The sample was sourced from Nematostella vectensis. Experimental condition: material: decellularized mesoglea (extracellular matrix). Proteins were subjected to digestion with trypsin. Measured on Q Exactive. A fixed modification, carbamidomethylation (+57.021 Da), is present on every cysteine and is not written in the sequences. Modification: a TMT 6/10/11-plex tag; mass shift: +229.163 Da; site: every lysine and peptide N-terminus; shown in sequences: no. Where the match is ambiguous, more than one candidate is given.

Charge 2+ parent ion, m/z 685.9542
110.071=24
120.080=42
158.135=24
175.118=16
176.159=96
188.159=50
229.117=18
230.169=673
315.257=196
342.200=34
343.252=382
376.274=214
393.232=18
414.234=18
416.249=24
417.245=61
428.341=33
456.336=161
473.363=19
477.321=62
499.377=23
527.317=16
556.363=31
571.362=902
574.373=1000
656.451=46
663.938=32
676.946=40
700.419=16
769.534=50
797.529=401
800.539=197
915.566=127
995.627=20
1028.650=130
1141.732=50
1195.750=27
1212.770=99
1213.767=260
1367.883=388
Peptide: LLDILPTK
Conf.: very strong
PTMs: only the fixed ones | Molecular formula: C59[13C]8H117N11[15N]2O16 | Theoretical neutral mass: 1369.8950 Da | Share of listed intensity explained: 78% | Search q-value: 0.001 | Protein: CARD domain-containing protein (NEMVEDRAFT_v1g160179, A7RLM8) | Protein's organism: Nematostella vectensis | Precursor neutral mass: 1369.894 Da
Peak identities: 376.27 y1 | 477.32 y2 | 574.37 y3 | 800.54 y5 | 915.57 y6 | 1028.65 y7 | 343.25 b1 | 456.34 b2 | 571.36 b3 | 797.53 b5 | 995.63 b7 | 556.36 y3-H2O | 315.26 a1 | 428.34 a2 | 769.53 a5 | 676.95 p-H2O^2 | 229.12 int LD | 342.20 int LDI | 230.17 intact tag